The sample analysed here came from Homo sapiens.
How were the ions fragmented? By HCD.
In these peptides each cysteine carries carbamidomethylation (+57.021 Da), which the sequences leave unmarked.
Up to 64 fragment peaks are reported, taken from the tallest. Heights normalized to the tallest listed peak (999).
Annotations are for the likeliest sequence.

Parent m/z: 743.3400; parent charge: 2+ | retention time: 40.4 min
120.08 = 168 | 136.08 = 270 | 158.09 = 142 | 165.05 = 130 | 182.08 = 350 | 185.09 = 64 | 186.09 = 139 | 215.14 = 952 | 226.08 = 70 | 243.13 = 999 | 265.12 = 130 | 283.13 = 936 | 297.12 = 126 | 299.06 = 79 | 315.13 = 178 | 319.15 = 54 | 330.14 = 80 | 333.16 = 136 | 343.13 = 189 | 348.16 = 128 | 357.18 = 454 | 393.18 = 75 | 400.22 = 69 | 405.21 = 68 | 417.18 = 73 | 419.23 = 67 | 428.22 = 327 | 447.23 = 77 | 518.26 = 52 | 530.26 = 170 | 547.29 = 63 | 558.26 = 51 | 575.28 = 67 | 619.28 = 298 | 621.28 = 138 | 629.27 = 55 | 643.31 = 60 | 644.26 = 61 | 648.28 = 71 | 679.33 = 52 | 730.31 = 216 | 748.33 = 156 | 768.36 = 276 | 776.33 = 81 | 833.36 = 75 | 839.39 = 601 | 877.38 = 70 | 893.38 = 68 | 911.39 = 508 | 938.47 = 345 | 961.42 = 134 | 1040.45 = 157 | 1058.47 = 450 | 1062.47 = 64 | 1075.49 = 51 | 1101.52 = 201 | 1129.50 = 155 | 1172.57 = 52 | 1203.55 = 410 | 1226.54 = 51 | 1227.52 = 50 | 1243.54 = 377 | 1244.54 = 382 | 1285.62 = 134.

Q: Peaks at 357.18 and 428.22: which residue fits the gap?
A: The observed gap, 71.04, agrees with the residue mass of alanine (A), 71.04.

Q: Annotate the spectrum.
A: 182.08 y1, 283.13 y2, 619.28 y5, 748.33 y6, 911.39 y7, 1058.47 y8, 1129.50 y9, 1243.54 y10, 243.13 b2, 357.18 b3, 428.22 b4, 575.28 b5, 1075.49 b9, 1203.55 b10, 265.12 y2-H2O, 393.18 y3-H2O, 730.31 y6-H2O, 893.38 y7-H2O, 1040.45 y8-H2O, 558.26 b5-NH3, 215.14 a2, 400.22 a4, 547.29 a5, 158.09 int NA-CO, 186.09 int NA, 297.12 int ENA-H2O, 315.13 int ENA, 333.16 int NAF, 120.08 F immonium, 136.08 Y immonium, 1244.54 y10 13C

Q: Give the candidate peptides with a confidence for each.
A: LENAFYEHAQTY
Match probability: 0.99

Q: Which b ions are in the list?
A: b2, b3, b4, b5, b9 and b10.

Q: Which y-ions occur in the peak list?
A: y1, y2, y5, y6, y7, y8, y9 and y10.

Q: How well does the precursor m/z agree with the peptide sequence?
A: Expected m/z 743.3359; deviation +5.5 ppm.

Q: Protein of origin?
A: Trafficking protein particle complex subunit 11 (TRAPPC11, Q7Z392), residues 188 to 199.